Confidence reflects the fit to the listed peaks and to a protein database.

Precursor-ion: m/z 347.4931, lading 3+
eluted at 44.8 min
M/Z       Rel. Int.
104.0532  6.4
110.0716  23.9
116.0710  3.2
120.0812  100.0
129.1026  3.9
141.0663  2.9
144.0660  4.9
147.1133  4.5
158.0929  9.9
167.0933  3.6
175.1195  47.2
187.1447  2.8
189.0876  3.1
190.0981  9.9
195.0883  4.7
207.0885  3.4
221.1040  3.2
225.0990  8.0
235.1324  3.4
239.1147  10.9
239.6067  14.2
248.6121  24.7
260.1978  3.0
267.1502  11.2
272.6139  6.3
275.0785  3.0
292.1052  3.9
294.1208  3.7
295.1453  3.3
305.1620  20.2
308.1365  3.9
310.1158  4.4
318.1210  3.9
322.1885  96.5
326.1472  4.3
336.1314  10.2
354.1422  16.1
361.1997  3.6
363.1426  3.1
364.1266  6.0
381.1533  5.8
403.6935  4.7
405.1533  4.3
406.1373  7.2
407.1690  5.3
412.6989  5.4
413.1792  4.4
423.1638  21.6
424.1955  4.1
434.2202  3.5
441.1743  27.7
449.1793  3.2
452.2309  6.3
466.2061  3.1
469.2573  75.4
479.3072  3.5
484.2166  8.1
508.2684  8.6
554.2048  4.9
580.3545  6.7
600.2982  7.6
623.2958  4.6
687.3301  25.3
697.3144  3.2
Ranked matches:
1. DTHSMFFR (confident, 99%)
PTMs: none | Chemical formula: C46H65N13O13S | Error: +2.8 ppm | Backbone bonds with an ion: 6 of 7 | Source protein: Dolichyl-diphosphooligosaccharide--protein glycosyltransferase 48 kDa subunit (Ddost, G3H9T1) | Organism: Cricetulus griseus | Precursor neutral mass: 1039.457 Da | Order not fixed by the main ion series: D1-T2
Ions assigned: 175.1195 [y1] | 322.1885 [y2] | 469.2573 [y3] | 235.1324 [y3^2] | 600.2982 [y4] | 687.3301 [y5] | 412.6989 [y6^2] | 354.1422 [b3] | 441.1743 [b4] | 158.0929 [y1-NH3] | 305.1620 [y2-NH3] | 452.2309 [y3-NH3] | 403.6935 [y6-H2O^2] | 336.1314 [b3-H2O] | 423.1638 [b4-H2O] | 554.2048 [b5-H2O] | 189.0876 [a2] | 326.1472 [a3] | 413.1792 [a4] | 207.0885 [int HS-H2O] | 221.1040 [int TH-H2O] | 225.0990 [int HS] | 239.1147 [int TH] | 267.1502 [int FF-CO] | 295.1453 [int FF] | 104.0532 [imm(M)] | 110.0716 [imm(H)] | 120.0812 [imm(F)]

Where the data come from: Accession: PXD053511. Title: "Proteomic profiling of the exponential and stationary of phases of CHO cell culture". The sample was taken from Cricetulus griseus. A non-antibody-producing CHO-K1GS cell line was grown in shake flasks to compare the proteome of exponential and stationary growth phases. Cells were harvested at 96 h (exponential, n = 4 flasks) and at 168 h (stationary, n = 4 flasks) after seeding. The protein sample was treated with trypsin for digestion. Acquisition details: instrument Orbitrap Eclipse, fragmentation HCD.